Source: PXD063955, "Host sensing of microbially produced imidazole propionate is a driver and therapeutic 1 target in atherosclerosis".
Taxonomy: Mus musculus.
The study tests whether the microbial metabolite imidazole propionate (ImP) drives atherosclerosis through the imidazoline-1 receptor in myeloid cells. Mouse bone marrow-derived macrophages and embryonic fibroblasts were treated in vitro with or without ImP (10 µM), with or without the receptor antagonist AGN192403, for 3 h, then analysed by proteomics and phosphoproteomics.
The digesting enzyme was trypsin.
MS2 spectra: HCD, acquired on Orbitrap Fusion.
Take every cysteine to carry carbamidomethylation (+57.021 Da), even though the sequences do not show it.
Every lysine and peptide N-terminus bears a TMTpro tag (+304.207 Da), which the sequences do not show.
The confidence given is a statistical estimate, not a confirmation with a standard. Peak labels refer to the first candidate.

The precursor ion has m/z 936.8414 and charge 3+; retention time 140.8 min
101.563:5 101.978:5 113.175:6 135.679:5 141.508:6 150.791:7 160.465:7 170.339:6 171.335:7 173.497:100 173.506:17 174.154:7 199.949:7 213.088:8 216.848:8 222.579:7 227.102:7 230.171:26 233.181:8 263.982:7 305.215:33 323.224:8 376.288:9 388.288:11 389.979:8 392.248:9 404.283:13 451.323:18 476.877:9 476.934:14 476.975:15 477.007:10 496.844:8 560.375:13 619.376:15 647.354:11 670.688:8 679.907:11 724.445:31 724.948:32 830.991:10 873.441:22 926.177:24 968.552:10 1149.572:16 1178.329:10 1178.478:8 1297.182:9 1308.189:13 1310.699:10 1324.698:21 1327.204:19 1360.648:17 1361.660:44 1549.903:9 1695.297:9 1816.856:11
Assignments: {"y7": 647.354, "y9 +PE": 873.441, "y11 +FQ(+0.98)": 1149.572, "y13 +PD": 1361.660, "y18": 1816.856, "b1 +V": 404.283, "b3 +GV": 560.375, "b4++ +K": 496.844, "b9++": 724.445, "b13++": 968.552, "a1": 376.288, "whole tag": 305.215, "b9++ M+1": 724.948}
Candidate: VGVKPVGSDPDFQ(+0.98)PELSGAGSR
P(correct): 80%